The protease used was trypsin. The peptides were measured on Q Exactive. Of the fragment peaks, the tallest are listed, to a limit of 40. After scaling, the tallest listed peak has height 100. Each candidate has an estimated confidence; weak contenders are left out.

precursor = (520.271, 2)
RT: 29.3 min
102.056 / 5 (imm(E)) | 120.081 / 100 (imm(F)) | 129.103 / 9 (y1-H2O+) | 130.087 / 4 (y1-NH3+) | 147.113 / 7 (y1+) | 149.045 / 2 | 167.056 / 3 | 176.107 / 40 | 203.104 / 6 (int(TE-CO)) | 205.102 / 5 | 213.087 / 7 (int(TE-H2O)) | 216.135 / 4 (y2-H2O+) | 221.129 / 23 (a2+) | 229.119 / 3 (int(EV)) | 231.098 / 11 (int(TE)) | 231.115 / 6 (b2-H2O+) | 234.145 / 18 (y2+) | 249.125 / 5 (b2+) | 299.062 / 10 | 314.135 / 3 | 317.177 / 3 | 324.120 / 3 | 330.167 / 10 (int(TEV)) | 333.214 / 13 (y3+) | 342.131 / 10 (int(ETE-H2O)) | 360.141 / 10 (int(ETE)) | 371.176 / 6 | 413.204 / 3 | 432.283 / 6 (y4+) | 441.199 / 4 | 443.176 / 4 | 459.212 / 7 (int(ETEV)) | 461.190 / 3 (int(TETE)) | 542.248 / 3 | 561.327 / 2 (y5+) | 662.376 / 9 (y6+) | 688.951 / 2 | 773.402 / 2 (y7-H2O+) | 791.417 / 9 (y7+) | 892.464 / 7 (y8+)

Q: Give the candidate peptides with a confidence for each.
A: {"FTETEVVSK": 0.99}